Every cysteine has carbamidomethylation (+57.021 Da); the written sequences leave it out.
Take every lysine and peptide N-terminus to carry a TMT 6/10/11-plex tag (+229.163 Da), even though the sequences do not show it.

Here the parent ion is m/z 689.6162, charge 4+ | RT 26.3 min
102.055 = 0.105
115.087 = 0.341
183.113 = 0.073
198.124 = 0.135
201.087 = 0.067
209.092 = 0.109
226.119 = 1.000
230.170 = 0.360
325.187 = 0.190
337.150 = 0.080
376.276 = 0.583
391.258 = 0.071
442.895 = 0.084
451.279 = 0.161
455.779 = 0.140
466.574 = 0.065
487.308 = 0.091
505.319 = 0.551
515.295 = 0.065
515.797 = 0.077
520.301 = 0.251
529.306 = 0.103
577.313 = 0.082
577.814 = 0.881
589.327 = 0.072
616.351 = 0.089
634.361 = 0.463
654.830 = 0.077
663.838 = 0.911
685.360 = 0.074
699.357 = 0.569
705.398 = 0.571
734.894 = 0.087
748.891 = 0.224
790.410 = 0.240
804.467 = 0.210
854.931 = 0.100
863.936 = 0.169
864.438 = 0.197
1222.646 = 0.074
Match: KGHEEN[Deamidated]GDAVTEPQVAEEK (99%)
Error: +2.8 ppm
Bond coverage: 13 of 18
Source protein: ATP-binding cassette sub-family F member 2 (Abcf2, Q99LE6)
Protein positions: 25-43
Assigned peaks: 226.12 is PQ internal; 663.84 is b(8)++; 577.81 is b(6)++; 376.28 is y(1); 705.40 is y(4); 699.36 is b(9)++; 505.32 is y(2); 634.36 is y(3); 230.17 is tag ion; 520.30 is b(5)++; 790.41 is b(11)-H2O++; 748.89 is b(10)++; 804.47 is y(5); 864.44 is b(12)++ M+1; 325.19 is PQV internal; 863.94 is b(12)++; 455.78 is b(4)++; 198.12 is PQ-CO internal; 102.06 is immonium E; 854.93 is b(12)-H2O++; 487.31 is y(2)-H2O; 616.35 is y(3)-H2O; 442.90 is b(8)+++; 515.80 is y(7)++ M+1; 654.83 is b(8)-H2O++; 685.36 is p-NH3++++; 391.26 is b(3)++; 201.09 is AE internal; 466.57 is b(9)+++; 515.30 is y(7)++

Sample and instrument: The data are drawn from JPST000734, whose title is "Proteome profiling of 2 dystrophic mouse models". Sampled organism(s): Mus musculus. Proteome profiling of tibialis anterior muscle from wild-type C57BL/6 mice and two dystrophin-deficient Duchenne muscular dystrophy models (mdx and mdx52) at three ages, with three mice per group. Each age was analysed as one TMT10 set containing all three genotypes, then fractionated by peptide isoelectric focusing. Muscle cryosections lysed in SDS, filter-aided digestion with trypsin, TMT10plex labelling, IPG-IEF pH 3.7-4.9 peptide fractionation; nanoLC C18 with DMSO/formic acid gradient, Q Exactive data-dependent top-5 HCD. Sample conditions: strain: C57BL/6 background; material: tibialis anterior muscle; health: mixed: healthy and Duchenne muscular dystrophy models; time: 80 weeks of age; multiplexed genotypes: wild type, mdx, mdx52 (3 mice each); fraction: IEF fraction 32. Digestion of the proteins employed trypsin. Which instrument and fragmentation? Q Exactive and HCD.